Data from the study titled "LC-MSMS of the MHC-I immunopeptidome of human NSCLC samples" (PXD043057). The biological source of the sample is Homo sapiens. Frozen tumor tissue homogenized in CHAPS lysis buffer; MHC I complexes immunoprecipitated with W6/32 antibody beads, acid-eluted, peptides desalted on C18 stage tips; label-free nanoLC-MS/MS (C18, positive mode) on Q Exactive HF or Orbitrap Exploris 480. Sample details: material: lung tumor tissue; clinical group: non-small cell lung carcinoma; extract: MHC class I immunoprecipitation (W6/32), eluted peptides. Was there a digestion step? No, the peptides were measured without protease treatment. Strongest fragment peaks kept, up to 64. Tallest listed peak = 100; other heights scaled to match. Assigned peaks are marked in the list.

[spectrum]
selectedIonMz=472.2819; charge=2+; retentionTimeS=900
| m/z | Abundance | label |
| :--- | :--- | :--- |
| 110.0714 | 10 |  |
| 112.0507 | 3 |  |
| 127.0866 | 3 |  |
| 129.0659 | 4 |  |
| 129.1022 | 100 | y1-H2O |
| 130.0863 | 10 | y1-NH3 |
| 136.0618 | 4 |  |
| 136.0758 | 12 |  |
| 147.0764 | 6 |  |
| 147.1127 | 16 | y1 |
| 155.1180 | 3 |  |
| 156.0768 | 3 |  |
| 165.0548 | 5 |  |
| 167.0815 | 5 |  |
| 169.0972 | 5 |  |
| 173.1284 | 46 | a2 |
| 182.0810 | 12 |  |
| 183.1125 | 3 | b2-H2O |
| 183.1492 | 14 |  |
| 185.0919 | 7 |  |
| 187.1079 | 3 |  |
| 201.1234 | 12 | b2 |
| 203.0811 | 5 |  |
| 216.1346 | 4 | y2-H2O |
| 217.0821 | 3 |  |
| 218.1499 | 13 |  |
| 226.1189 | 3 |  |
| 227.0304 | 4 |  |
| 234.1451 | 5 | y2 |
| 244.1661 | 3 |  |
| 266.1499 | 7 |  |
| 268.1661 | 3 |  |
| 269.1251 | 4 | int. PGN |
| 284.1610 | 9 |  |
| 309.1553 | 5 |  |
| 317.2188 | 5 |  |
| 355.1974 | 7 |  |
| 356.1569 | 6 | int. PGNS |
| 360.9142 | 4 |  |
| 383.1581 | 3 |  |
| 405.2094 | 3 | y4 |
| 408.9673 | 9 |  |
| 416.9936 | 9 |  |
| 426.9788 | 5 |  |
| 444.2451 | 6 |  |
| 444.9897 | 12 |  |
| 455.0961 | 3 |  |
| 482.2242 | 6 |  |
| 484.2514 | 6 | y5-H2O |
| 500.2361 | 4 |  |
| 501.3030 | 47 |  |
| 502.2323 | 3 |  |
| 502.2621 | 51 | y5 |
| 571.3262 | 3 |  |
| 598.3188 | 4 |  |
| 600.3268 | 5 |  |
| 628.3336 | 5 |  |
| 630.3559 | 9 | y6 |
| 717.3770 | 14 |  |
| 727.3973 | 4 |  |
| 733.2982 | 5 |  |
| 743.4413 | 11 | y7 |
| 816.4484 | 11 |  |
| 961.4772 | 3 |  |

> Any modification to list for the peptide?
No, none.

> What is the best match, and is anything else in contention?
TVLKPGNSK (0.99)
Further peaks fit a co-eluting peptide: KVTDPSVAK/2 at m/z 472.77, with y2 218.1499, y3 317.2188, b4 444.2451, y5 501.3030, b6 628.3336, y7 717.3770, b7 727.3973, y8 816.4484